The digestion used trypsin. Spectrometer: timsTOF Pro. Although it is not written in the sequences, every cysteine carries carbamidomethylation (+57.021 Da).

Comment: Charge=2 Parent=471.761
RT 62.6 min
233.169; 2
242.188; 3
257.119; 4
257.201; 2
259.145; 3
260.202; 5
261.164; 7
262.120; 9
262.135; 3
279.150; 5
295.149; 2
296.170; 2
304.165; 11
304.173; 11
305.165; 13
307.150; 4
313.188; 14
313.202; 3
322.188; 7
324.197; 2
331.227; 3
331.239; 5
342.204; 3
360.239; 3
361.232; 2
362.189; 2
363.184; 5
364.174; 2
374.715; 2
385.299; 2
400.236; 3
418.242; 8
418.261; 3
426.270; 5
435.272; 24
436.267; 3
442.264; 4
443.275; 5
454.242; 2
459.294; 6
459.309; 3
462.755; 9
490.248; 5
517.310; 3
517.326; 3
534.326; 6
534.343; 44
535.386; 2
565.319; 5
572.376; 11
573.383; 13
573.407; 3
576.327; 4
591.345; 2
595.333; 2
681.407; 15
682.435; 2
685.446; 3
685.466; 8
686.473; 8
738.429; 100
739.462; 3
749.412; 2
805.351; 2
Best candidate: GFGFVLFR
Assignment confidence: 0.99
Chemical formula: C48H67N11O9
Bonds covered: 5 of 7
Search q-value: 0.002
Precursor neutral mass: 941.507 Da
What each peak is: 262.120 = b3 | 304.165 = int(GFV) | 305.165 = y2-17 | 322.188 = y2 | 418.242 = y3-17 | 435.272 = y3 | 462.755 = precursor-18^2+ | 490.248 = b5-18 | 517.310 = y4-17 | 534.343 = y4 | 681.407 = y5 | 738.429 = y6